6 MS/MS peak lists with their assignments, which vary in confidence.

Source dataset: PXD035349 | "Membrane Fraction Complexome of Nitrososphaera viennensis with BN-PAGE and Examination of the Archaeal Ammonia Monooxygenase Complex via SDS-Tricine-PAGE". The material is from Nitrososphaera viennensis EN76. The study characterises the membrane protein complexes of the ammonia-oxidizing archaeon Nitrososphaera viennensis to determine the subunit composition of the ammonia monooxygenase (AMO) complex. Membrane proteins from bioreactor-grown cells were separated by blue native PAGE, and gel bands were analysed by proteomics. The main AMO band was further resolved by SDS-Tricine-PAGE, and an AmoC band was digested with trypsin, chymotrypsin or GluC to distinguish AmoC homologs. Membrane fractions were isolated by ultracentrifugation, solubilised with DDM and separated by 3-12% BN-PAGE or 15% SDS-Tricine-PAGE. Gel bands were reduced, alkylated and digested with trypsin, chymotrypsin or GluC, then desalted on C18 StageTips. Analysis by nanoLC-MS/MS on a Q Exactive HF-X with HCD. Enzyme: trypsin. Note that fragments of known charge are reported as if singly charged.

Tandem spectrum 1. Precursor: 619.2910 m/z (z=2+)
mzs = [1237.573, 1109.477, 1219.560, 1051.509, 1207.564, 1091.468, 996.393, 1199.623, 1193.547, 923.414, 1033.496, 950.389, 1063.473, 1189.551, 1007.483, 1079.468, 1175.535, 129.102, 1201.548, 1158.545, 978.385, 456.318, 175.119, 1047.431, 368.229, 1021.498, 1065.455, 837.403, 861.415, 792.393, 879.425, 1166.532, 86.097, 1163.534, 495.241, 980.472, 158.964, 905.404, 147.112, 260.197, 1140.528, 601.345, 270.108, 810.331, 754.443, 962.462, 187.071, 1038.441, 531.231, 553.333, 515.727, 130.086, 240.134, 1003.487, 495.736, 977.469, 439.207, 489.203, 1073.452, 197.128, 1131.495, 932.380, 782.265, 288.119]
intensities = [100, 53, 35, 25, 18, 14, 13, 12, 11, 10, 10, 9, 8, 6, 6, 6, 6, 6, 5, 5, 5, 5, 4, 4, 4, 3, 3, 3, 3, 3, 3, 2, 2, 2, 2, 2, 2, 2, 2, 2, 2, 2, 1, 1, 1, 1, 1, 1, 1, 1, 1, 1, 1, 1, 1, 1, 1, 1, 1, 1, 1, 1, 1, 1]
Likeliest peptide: no peptide assigned
Neutral mass: 1236.567 Da

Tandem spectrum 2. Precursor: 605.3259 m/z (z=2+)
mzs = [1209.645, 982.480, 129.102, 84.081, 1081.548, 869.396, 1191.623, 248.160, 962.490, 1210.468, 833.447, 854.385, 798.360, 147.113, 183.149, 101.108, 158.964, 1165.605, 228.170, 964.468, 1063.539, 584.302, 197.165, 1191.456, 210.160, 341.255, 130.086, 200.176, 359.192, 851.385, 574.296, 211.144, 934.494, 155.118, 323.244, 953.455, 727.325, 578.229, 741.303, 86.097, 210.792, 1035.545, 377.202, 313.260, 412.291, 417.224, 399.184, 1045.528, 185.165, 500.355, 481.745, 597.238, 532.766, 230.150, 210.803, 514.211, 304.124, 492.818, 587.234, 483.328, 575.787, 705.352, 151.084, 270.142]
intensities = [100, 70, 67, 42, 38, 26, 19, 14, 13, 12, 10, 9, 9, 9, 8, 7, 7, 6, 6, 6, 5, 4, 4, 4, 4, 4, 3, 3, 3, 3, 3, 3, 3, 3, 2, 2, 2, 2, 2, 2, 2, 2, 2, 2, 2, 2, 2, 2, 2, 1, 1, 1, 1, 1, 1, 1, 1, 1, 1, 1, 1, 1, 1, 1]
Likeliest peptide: KVIAANVDETK and a sodium ion in place of a proton (+21.982 Da), position not fixed by the fragments
P(correct): 90%
Source protein: ABC uptake transporter, substrate-binding protein (NVIE_024150, A0A060HND3)
Organism: Nitrososphaera viennensis
Neutral mass: 1208.637 Da
Peak identities:
1209.645 → precursor
982.480 → y(9)
129.102 → y(1)-H2O
84.081 → immonium K-NH3
1081.548 → y(10)
869.396 → y(8)
248.160 → y(2)
962.490 → b(9)
833.447 → b(8)
798.360 → y(7)
147.113 → y(1)
101.108 → a(1)
228.170 → b(2)
964.468 → y(9)-H2O
1063.539 → b(10)
210.160 → b(2)-H2O
341.255 → b(3)
130.086 → y(1)-NH3
200.176 → a(2)
359.192 → y(3)-H2O
851.385 → y(8)-H2O
211.144 → b(2)-NH3
934.494 → a(9)
323.244 → b(3)-H2O
727.325 → y(6)
86.097 → immonium L/I
1035.545 → a(10)
377.202 → y(3)
313.260 → a(3)
412.291 → b(4)
417.224 → b(8)++
1045.528 → b(10)-H2O
481.745 → b(9)++
532.766 → y(10)-NH3++
230.150 → y(2)-H2O
514.211 → y(4)
483.328 → b(5)

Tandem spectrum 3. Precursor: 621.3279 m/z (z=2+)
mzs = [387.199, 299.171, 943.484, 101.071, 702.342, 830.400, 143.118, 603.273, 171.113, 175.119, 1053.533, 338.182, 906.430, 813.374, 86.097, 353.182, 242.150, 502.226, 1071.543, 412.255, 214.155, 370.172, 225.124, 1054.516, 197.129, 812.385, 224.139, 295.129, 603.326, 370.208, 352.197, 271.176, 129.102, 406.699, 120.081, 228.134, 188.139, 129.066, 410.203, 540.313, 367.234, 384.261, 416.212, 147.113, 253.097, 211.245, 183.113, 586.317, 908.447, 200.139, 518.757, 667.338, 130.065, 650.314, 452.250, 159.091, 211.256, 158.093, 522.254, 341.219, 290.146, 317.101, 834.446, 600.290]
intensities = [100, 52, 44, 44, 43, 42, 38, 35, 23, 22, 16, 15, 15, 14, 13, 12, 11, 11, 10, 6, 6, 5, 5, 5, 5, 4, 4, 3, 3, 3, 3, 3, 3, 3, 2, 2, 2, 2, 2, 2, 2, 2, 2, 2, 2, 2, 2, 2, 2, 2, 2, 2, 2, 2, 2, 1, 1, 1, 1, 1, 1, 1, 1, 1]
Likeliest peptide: GIQLQVTDPDR
P(correct): 99%
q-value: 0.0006
Source protein: Uncharacterized protein (NVIE_016740, A0A060HS03)
Organism: Nitrososphaera viennensis
Neutral mass: 1240.641 Da
Peak identities:
387.199 → y(3)
299.171 → b(3)
943.484 → y(8)
101.071 → immonium Q
702.342 → y(6)
830.400 → y(7)
143.118 → a(2)
603.273 → y(5)
171.113 → b(2)
175.119 → y(1)
1053.533 → y(9)-H2O
813.374 → y(7)-NH3
86.097 → immonium L/I
242.150 → int(IQ)
502.226 → y(4)
1071.543 → y(9)
412.255 → b(4)
214.155 → int(IQ-CO)
370.172 → y(3)-NH3
1054.516 → y(9)-NH3
812.385 → y(7)-H2O
370.208 → int(QLQ)
271.176 → a(3)
406.699 → y(7)-H2O++
228.134 → int(QV)
540.313 → b(5)
384.261 → a(4)
200.139 → int(QV-CO)
158.093 → y(1)-NH3
341.219 → int(LQV)
290.146 → y(2)

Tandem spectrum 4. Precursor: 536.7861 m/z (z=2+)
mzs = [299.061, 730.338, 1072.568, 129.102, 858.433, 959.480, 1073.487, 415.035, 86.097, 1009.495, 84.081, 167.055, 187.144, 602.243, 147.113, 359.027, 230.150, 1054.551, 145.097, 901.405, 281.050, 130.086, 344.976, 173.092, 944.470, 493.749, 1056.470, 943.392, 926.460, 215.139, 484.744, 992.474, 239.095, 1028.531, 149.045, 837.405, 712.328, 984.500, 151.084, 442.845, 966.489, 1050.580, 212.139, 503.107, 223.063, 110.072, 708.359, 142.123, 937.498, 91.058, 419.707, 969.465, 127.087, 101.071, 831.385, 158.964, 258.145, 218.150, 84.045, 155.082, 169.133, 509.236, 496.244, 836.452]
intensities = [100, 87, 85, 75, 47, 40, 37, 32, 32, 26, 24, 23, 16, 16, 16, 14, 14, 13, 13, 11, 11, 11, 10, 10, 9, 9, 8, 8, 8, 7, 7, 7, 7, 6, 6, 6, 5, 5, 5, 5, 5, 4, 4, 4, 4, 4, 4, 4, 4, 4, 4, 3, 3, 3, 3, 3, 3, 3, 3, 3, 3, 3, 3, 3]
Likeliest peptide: LTKPYTAEK plus a sodium ion in place of a proton (+21.982 Da), site not determined
P(correct): 90%
Source protein: Archaeal A1A0-type ATP synthase, subunit C (atpC, A0A060HTY0)
Organism: Nitrososphaera viennensis
Neutral mass: 1071.558 Da
Peak identities:
730.338 → y(6)
1072.568 → precursor
129.102 → y(1)-H2O
858.433 → y(7)
959.480 → y(8)
86.097 → immonium L/I
84.081 → immonium K-NH3
187.144 → a(2)
147.113 → y(1)
130.086 → y(1)-NH3
926.460 → b(8)
215.139 → b(2)
712.328 → y(6)-H2O

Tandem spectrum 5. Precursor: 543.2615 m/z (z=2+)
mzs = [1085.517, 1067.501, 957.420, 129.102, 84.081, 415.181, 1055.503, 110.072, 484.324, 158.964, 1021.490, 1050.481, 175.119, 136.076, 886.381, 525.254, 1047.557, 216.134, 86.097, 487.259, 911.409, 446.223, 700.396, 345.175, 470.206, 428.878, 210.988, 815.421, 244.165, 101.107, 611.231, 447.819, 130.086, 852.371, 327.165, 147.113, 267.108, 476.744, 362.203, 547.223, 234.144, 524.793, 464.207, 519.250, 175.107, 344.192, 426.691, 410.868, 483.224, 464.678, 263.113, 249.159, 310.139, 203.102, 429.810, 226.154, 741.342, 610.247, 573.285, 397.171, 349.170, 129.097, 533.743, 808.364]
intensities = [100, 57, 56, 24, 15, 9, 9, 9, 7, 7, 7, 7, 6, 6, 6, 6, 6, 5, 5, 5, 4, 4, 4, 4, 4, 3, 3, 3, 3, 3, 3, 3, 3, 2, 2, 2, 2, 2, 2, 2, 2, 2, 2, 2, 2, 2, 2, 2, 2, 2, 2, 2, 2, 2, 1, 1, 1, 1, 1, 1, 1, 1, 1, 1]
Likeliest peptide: SKEIDISGAK with a calcium ion in place of two protons (+37.947 Da) (unlocalised)
P(correct): 40%
Neutral mass: 1084.508 Da
Peak identities:
129.102 → y(1)-H2O
84.081 → immonium K-NH3
216.134 → b(2)
86.097 → immonium L/I
345.175 → b(3)
470.206 → b(9)++
101.107 → immonium K
611.231 → b(5)
130.086 → y(1)-NH3
852.371 → y(8)-H2O
327.165 → b(3)-H2O
147.113 → y(1)
362.203 → y(4)
344.192 → y(4)-H2O
426.691 → y(8)-H2O++
741.342 → y(7)
610.247 → y(6)-H2O
397.171 → b(7)-H2O++

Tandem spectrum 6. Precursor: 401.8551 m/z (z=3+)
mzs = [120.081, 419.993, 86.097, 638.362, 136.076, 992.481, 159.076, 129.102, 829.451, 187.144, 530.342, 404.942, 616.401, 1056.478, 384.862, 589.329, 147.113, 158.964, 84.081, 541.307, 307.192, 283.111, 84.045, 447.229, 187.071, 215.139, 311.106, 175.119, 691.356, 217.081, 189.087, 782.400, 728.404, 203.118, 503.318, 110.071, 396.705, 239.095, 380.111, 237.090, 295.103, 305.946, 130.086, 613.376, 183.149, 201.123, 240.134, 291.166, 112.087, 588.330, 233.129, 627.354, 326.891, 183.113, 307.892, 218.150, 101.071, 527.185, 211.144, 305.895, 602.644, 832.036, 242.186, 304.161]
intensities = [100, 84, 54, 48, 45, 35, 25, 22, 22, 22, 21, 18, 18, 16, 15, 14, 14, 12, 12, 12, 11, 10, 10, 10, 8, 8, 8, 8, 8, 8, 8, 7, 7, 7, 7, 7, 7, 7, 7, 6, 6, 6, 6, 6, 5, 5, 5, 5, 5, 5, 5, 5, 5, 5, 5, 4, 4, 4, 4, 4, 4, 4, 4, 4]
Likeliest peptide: FM[Dioxidation]TDM[Oxidation]GGLRK
P(correct): 70%
Neutral mass: 1202.543 Da
Peak identities:
120.081 → immonium F
86.097 → immonium L/I
992.481 → y(9)-CH4SO
129.102 → y(1)-H2O
829.451 → y(8)-CH4SO
530.342 → y(5)
1056.478 → y(9)
147.113 → y(1)
84.081 → immonium K-NH3
283.111 → a(2)
447.229 → y(8)++
311.106 → b(2)
728.404 → y(7)-CH4SO
396.705 → y(7)++
380.111 → int(M[Dioxidation]TD)
130.086 → y(1)-NH3
613.376 → y(6)-CH4SO
112.087 → immonium R-NH3
527.185 → b(4)